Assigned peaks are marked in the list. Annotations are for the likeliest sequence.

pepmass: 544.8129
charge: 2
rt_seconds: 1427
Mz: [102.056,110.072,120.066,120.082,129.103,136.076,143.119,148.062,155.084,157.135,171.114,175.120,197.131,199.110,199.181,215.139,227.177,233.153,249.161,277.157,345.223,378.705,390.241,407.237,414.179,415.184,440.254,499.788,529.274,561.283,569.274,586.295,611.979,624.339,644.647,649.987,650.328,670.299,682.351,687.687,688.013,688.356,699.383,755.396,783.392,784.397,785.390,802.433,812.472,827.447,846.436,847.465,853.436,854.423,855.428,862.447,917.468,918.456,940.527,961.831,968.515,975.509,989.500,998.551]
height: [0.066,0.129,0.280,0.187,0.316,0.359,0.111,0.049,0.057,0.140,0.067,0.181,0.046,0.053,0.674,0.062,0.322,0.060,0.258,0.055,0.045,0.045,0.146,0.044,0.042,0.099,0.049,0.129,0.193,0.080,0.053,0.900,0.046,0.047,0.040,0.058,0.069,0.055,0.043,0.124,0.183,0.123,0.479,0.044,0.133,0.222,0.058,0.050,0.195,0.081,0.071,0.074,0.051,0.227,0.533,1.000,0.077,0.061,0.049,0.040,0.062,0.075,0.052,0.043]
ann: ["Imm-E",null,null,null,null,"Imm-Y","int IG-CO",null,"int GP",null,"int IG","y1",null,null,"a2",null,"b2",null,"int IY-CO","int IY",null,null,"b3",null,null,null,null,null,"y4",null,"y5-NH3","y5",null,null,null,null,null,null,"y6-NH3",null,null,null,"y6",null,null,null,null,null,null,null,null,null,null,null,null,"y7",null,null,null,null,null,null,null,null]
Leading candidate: LIYIGPQER
P(correct): 99%
Modifications: none
Elemental formula: C50H81N13O14
Bonds covered: 5 of 8
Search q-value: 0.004
Protein: DNA gyrase subunit A (gyrA, A0A1M6D0Y0)
Neutral mass: 1087.611 Da
Termini: one end was not made by the enzyme
Order not shown by the fragments: P6-E8

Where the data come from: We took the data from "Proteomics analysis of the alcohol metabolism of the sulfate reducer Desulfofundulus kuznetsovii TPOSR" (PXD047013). Biological source: Desulfofundulus sp. TPOSR. Sample details: strain: TPOSR (DSM 110707); genome: GCF_011393055.1; material: cells; treatment: methanol (20 mM) as electron donor; time: mid-exponential phase. Enzyme: trypsin. MS2 spectra: HCD, acquired on Orbitrap Exploris 480.